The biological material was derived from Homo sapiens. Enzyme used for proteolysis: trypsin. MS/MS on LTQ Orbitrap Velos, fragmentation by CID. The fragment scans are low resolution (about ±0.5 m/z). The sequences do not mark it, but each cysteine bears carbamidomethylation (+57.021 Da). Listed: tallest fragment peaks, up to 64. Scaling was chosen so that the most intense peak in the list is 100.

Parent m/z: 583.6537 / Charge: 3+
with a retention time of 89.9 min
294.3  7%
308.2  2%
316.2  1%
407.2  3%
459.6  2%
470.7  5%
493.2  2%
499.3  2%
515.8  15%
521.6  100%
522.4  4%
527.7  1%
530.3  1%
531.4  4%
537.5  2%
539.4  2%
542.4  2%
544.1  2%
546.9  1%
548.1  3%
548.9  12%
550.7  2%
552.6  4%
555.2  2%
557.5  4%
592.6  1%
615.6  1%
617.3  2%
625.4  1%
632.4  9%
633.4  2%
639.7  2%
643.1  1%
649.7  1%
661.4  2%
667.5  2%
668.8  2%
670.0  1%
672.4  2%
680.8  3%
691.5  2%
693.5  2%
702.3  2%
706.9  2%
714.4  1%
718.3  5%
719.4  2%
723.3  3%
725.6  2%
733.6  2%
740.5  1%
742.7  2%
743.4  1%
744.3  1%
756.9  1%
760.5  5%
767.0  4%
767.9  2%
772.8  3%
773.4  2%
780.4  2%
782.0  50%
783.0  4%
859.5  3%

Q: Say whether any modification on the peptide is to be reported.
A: Affirmative: a heavy SILAC label on K5 and a heavy SILAC label on K16.

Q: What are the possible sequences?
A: GEPEK[+8.0142]LGQALTEVYAK[+8.0142] (almost certain)

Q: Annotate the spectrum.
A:
y14^3: 521.6
y14^2: 782.0
y9^2: 515.8
y6: 718.3
b5-18: 531.4
y5: 617.3

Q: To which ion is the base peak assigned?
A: m/z: 521.6 | Ion: y14^3 | Description: the last 14 residues (PEKLGQALTEVYAK), charge 3+

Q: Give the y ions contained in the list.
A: y5, y6, y9 and y14.

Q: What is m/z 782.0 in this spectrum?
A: The signal at m/z 782.0 corresponds to y14^2, namely the last 14 residues (PEKLGQALTEVYAK), charge 2+.